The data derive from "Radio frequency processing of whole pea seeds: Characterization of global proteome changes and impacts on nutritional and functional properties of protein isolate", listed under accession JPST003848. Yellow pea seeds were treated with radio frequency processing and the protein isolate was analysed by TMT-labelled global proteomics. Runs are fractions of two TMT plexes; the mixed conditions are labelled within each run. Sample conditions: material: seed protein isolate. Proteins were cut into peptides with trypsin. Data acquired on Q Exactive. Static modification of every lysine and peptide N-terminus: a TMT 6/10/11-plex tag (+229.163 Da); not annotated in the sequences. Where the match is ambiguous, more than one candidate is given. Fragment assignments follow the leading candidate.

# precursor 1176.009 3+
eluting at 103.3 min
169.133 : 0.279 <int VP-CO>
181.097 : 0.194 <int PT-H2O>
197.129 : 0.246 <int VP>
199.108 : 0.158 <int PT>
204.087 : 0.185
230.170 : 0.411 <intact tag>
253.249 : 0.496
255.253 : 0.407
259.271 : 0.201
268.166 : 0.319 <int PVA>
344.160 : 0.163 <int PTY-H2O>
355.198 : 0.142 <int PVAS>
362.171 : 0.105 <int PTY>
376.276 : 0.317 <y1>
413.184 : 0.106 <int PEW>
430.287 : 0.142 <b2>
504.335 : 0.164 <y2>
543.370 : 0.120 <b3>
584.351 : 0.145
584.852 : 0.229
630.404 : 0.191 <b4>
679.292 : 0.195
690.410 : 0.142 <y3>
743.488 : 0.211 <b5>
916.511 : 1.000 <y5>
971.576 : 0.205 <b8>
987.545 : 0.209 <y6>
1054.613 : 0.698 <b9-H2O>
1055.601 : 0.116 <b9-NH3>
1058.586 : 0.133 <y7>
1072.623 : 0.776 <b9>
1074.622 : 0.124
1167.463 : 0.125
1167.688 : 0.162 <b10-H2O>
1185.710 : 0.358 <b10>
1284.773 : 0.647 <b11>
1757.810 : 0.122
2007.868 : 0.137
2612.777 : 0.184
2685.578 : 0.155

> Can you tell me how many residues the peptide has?
Peptide length = 29 residues.

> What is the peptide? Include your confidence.
LSISLGGNTIVPVASELLPTYLAAPEWQK [confident]

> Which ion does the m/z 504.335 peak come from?
Ion: y2. m/z: 504.335. Corresponds to the last 2 residues (QK), charge 1+.